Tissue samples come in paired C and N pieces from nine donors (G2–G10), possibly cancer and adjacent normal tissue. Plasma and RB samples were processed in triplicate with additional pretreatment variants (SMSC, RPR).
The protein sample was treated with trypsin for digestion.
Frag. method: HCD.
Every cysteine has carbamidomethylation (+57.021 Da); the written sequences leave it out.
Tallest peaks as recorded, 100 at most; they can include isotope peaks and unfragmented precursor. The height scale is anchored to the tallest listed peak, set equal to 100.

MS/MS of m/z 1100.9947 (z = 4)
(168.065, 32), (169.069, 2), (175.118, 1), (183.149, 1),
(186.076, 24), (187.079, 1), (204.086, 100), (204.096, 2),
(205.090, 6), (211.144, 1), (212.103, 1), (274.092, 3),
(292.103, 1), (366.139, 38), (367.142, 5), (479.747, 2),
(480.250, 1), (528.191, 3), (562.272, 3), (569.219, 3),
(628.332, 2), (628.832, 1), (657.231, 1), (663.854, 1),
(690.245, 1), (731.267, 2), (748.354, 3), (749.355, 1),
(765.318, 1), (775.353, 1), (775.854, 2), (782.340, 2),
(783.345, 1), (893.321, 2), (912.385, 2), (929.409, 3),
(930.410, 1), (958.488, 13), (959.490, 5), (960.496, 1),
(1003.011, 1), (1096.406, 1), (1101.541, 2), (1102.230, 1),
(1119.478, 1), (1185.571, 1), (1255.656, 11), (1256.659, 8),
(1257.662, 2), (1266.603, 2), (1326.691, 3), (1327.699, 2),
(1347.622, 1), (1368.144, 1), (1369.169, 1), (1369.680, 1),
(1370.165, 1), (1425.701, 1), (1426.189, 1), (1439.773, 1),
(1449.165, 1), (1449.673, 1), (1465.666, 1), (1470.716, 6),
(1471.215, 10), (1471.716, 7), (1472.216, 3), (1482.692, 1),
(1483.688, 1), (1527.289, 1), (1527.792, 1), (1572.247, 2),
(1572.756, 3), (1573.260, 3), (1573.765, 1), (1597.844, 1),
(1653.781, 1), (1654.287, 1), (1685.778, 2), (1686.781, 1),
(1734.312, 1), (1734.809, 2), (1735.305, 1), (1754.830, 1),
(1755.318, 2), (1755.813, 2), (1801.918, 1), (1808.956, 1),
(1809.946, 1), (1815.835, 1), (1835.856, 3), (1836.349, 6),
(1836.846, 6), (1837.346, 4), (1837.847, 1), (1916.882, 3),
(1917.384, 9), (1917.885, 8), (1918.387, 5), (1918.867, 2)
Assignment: NPNNDQVFPN[Glycan:HexNAc5Hex4]GTLAPSIPIWGGSWR (confidence 90%)
PTMs: an N-glycan of composition HexNAc5Hex4 on N10 | Calculated monoisotopic mass: 4399.9490 Da | Precursor mass error: +0.2 ppm | Explained intensity: 76% | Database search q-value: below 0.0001 | Measured neutral mass: 4399.950 Da | Residues whose order the peaks leave open: N1-P2, N3-V7, P9-T12, P15-I17, P18-I19, G21-R25
Identified fragments: [(562.27, "y5"), (748.35, "y6"), (958.49, "y8"), (479.75, "y8++"), (1255.66, "y11"), (628.33, "y11++"), (1326.69, "y12"), (1439.77, "y13"), (212.10, "b2"), (782.34, "b7"), (929.41, "b8"), (1482.69, "b14"), (765.32, "b7-NH3"), (912.39, "b8-NH3"), (168.07, "HexNAc-2H2O oxonium"), (186.08, "HexNAc-H2O oxonium"), (204.09, "HexNAc oxonium"), (366.14, "HexHexNAc oxonium"), (528.19, "Hex2HexNAc oxonium"), (1470.72, "Y1++"), (1572.25, "Y2++"), (183.15, "int. IP-CO"), (211.14, "int. IP"), (169.07, "HexNAc-2H2O oxonium isotope"), (187.08, "HexNAc-H2O oxonium isotope"), (205.09, "HexNAc oxonium isotope"), (367.14, "HexHexNAc oxonium isotope"), (480.25, "y8++ isotope"), (628.83, "y11++ isotope"), (749.36, "y6 isotope"), (783.35, "b7 isotope"), (930.41, "b8 isotope"), (959.49, "y8 isotope"), (960.50, "y8 2nd isotope"), (1256.66, "y11 isotope"), (1257.66, "y11 2nd isotope"), (1327.70, "y12 isotope"), (1471.22, "Y1++ isotope"), (1471.72, "Y1++ 2nd isotope"), (1472.22, "Y1++ 3rd isotope"), (1483.69, "b14 isotope"), (1572.76, "Y2++ isotope"), (1573.26, "Y2++ 2nd isotope"), (1573.77, "Y2++ 3rd isotope")]